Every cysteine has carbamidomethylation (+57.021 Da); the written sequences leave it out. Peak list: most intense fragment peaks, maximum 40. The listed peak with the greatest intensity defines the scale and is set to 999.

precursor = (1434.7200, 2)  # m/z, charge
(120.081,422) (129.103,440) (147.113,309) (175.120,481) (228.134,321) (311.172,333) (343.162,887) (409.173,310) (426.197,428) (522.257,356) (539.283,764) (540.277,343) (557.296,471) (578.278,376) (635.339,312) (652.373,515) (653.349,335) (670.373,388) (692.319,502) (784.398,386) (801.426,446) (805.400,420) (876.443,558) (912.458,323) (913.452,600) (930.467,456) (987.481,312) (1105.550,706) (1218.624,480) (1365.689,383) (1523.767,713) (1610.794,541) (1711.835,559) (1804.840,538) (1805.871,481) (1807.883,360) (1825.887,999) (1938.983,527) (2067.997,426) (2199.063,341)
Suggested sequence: LDNLTLMEINTSGTFLTQALNHMYK
Match confidence: secure
Modified residues: none
Calculated monoisotopic mass: 2867.4198 Da
Precursor mass error: +2.0 ppm
Intensity explained: 81%
Protein match: DNA replication complex GINS protein PSF2 (GINS2, Q9Y248)
Observed mass: 2867.425 Da
Labelled peaks:
1825.887	y16
343.162	b3
539.283	b5-H2O
1523.767	y13
1105.550	y9
913.452	y16++
1711.835	y15
876.443	y7
1610.794	y14
1938.983	y17
652.373	b6-H2O
692.319	y5
1218.624	y10
557.296	b5
930.467	b8
801.426	b7
129.103	y1-H2O
2067.997	y18
120.081	imm F
805.400	y6
670.373	b6
784.398	b7-NH3
1365.689	y11
578.278	y4
1807.883	y16-H2O
2199.063	y19
653.349	b6-NH3
912.458	b8-H2O
228.134	internal NL
987.481	y8-NH3
147.113	y1

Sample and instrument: Sample: Homo sapiens. The proteins had been digested by trypsin. Precursors were fragmented using HCD.